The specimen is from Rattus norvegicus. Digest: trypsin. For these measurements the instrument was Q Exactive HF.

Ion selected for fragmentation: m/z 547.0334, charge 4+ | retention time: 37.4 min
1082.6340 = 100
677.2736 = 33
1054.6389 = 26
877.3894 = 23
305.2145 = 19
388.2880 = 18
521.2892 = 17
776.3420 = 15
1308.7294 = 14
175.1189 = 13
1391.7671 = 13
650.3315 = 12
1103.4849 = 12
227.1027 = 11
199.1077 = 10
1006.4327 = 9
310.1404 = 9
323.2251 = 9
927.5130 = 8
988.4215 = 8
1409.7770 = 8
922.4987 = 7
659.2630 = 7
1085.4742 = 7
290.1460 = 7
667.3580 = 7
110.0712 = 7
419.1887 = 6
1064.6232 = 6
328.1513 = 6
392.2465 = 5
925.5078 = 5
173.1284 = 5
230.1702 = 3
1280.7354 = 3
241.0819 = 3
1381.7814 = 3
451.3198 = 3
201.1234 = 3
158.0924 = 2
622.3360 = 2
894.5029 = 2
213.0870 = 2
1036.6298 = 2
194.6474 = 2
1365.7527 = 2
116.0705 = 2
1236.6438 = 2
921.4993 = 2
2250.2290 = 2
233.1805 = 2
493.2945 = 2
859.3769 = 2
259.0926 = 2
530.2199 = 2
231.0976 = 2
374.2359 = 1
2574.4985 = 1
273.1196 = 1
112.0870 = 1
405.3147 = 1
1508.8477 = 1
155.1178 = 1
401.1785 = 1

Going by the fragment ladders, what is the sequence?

The precursor has m/z 547.0334 and charge 4+, which gives a neutral mass of 2184.104 Da.

The y ions, taken from the C-terminus, build up from water plus a proton (19.018):
y1 175.1189: +156.1011 = R
y2 290.1460: +115.0271 = D
y3 419.1887: +129.0427 = E
y5 677.2736: +258.0849 = a gap consistent with E + E
y6 776.3420: +99.0684 = V
y7 877.3894: +101.0474 = T
y8 1006.4327: +129.0433 = E
y9 1103.4849: +97.0522 = P
Last y ion to MH+: 1081.63 = an unread stretch

In the b series, reading runs from the N-terminus and begins at a proton (1.007):
b1 392.2465: +391.2392 = S with the terminal +304.21
b2 521.2892: +129.0427 = E
b3 650.3315: +129.0423 = E
b4 1082.6340: +432.3025 = K(+304.21)
b6 1308.7294: +226.0954 = a gap consistent with E + P
b7 1409.7770: +101.0476 = T
b8 1508.8477: +99.0707 = V

Result: [+304.2071]-SEEK[+304.2071]PETV<258.0849>EDR, incomplete where a mass is shown.

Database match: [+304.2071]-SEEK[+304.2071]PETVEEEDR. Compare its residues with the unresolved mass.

258.0849 = EE (calculated 258.085)
Its calculated mass is 2184.104 Da, and the precursor gives 2184.104.

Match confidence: 99%
Peak annotations: {"1082.6340": "b4", "677.2736": "y5", "1054.6389": "a4", "877.3894": "y7", "305.2145": "intact tag", "521.2892": "b2", "776.3420": "y6", "1308.7294": "b6", "175.1189": "y1", "1391.7671": "b7-H2O", "650.3315": "b3", "1103.4849": "y9", "227.1027": "int. PE", "199.1077": "int. PE-CO", "1006.4327": "y8", "310.1404": "int. PET-H2O", "988.4215": "y8-H2O", "1409.7770": "b7", "659.2630": "y5-H2O", "1085.4742": "y9-H2O", "290.1460": "y2", "419.1887": "y3", "1064.6232": "b4-H2O", "328.1513": "int. PET", "392.2465": "b1", "173.1284": "int. TV-CO", "1280.7354": "a6", "241.0819": "int. EE-H2O", "1381.7814": "a7", "201.1234": "int. TV", "158.0924": "y1-NH3", "622.3360": "a3", "213.0870": "int. ET-H2O", "493.2945": "a2", "859.3769": "y7-H2O", "259.0926": "int. EE", "530.2199": "y4-H2O", "231.0976": "int. ET", "273.1196": "y2-NH3", "112.0870": "imm(R-NH3)", "1508.8477": "b8", "401.1785": "y3-H2O"}